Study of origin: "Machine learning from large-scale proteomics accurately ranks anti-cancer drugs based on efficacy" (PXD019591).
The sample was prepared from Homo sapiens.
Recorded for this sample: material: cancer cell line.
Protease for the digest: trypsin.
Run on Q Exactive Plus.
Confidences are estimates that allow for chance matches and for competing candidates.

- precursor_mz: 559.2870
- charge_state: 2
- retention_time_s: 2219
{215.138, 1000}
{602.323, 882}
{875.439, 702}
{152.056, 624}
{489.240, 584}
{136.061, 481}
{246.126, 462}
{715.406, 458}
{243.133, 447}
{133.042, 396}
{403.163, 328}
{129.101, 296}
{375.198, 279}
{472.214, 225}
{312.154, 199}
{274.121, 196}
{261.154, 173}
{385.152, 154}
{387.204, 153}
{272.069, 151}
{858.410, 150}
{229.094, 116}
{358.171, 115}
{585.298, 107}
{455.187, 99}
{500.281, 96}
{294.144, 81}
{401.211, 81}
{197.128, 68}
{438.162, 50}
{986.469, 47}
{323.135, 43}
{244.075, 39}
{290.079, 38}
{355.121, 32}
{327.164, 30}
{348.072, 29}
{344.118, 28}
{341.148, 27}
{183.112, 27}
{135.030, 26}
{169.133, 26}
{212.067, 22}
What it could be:
- LEC[+57.0215]LLNNNK (near certain)
Mods: carbamidomethylation on C3
Formula: C46H80N14O16S
Intensity explained: 78%
Backbone bonds with an ion: 6 of 8
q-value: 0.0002
Protein's organism: Homo sapiens
Residues whose order the peaks leave open: L1-E2, N8-K9
Fragment annotation: 129.101: y1-H2O, 133.042: imm(C(cam)), 215.138: a2, 229.094: internal-NN, 243.133: b2, 246.126: internal-C[+57.0215]L-CO, 261.154: y2, 272.069: internal-EC[+57.0215]-H2O, 274.121: internal-C[+57.0215]L, 290.079: internal-EC[+57.0215], 358.171: y3-NH3, 375.198: y3, 385.152: b3-H2O, 387.204: internal-C[+57.0215]LL, 403.163: b3, 472.214: y4-NH3, 489.240: y4, 585.298: y5-NH3, 602.323: y5, 715.406: y6, 858.410: y7-NH3, 875.439: y7, 986.469: y8-H2O